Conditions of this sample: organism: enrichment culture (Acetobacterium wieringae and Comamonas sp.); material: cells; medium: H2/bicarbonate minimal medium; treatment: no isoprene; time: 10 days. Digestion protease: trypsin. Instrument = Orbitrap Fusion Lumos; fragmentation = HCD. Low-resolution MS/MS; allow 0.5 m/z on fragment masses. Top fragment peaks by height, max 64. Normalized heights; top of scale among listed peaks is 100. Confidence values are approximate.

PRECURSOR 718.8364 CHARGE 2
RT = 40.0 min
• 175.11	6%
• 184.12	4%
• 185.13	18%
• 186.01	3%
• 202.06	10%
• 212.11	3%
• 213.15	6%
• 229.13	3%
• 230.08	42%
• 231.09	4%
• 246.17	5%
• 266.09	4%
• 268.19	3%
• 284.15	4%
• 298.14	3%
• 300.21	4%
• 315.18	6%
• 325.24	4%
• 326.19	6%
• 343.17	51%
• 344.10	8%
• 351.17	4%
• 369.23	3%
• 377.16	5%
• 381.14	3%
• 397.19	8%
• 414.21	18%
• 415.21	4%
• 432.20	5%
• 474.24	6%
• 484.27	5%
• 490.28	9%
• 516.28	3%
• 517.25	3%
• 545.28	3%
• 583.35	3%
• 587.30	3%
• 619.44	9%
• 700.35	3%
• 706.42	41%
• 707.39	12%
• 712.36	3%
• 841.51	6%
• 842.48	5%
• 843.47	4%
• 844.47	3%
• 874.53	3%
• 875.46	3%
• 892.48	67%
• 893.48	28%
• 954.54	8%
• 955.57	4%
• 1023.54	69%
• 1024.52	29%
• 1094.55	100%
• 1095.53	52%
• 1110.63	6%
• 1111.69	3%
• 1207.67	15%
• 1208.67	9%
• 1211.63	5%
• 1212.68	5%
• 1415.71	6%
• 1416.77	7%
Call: NDIAMWSELMAR, probability 0.99
PTMs: none
Elemental formula: C61H97N17O19S2
Precursor mass error: -0.4 ppm
Share of listed intensity explained: 79%
Precursor neutral mass: 1435.658 Da
Residues the ladder does not order: N1-D2
Peak assignments:
• 175.11	6% [y1+]
• 184.12	4% [?]
• 185.13	18% [?]
• 186.01	3% [?]
• 202.06	10% [a2+]
• 212.11	3% [b2-H2O+]
• 213.15	6% [b2-NH3+]
• 229.13	3% [y2-NH3+]
• 230.08	42% [b2+]
• 231.09	4% [?]
• 246.17	5% [y2+]
• 266.09	4% [?]
• 268.19	3% [?]
• 284.15	4% [?]
• 298.14	3% [?]
• 300.21	4% [?]
• 315.18	6% [a3+]
• 325.24	4% [b3-H2O+]
• 326.19	6% [b3-NH3+]
• 343.17	51% [b3+]
• 344.10	8% [?]
• 351.17	4% [?]
• 369.23	3% [?]
• 377.16	5% [y3+]
• 381.14	3% [?]
• 397.19	8% [b4-NH3+]
• 414.21	18% [b4+]
• 415.21	4% [b4+ M+1]
• 432.20	5% [?]
• 474.24	6% [?]
• 484.27	5% [?]
• 490.28	9% [y4+]
• 516.28	3% [?]
• 517.25	3% [?]
• 545.28	3% [b5+]
• 583.35	3% [?]
• 587.30	3% [?]
• 619.44	9% [y5+]
• 700.35	3% [?]
• 706.42	41% [y6+]
• 707.39	12% [y6+ M+1]
• 712.36	3% [?]
• 841.51	6% [?]
• 842.48	5% [?]
• 843.47	4% [?]
• 844.47	3% [?]
• 874.53	3% [y7-H2O+]
• 875.46	3% [?]
• 892.48	67% [y7+]
• 893.48	28% [y7+ M+1]
• 954.54	8% [?]
• 955.57	4% [?]
• 1023.54	69% [y8+]
• 1024.52	29% [y8+ M+1]
• 1094.55	100% [y9+]
• 1095.53	52% [y9+ M+1]
• 1110.63	6% [?]
• 1111.69	3% [?]
• 1207.67	15% [y10+]
• 1208.67	9% [y10+ M+1]
• 1211.63	5% [?]
• 1212.68	5% [?]
• 1415.71	6% [?]
• 1416.77	7% [?]